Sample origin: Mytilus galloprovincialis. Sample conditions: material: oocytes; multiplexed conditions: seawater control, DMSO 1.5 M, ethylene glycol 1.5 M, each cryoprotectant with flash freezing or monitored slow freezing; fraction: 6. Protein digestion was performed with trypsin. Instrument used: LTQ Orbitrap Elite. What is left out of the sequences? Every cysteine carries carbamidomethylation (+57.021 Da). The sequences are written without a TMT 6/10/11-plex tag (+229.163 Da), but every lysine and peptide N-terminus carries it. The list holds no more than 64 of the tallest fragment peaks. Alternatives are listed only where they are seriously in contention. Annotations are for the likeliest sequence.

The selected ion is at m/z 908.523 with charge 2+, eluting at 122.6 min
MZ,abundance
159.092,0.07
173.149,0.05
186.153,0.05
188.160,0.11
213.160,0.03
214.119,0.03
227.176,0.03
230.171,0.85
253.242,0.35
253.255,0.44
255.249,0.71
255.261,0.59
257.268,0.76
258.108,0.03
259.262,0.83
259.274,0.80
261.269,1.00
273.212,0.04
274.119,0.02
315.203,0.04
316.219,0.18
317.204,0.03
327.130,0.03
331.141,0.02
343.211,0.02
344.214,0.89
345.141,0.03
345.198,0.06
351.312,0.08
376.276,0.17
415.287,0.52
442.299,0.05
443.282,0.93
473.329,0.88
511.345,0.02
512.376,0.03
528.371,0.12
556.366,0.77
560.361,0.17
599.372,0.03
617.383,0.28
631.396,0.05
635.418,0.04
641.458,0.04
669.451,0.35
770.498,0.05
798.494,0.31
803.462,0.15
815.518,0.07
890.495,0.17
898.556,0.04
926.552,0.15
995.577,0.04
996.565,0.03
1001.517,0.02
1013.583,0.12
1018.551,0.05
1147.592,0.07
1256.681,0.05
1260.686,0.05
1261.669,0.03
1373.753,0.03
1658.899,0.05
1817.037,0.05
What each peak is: y1 at 376.276; y2 at 473.329; y3 at 560.361; y4 at 617.383; y5 at 803.462; y6 at 890.495; y7 at 1018.551; y8 at 1147.592; y9 at 1260.686; y10 at 1373.753; b1 at 344.214; b2 at 443.282; b3 at 556.366; b4 at 669.451; b5 at 798.494; b6 at 926.552; b7 at 1013.583; b9 at 1256.681; y4-H2O at 599.372; y7-NH3 at 1001.517; b7-H2O at 995.577; b7-NH3 at 996.565; a1 at 316.219; a2 at 415.287; a3 at 528.371; a4 at 641.458; a5 at 770.498; a6 at 898.556; int VI at 213.160; int II at 227.176; int EQ at 258.108; int SW at 274.119; int EQS-H2O at 327.130; int SWG at 331.141; int EQS at 345.141; imm(W) at 159.092; intact tag at 230.171
Best hit: NVIIEQSWGSPK
Est. probability: 99%
Mods: only the fixed ones
Chemical formula: C77[13C]8H136N18[15N]2O23
Monoisotopic mass: 1815.0296 Da
Bond coverage: 11 of 11
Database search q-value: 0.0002
Protein's organism: Mytilus galloprovincialis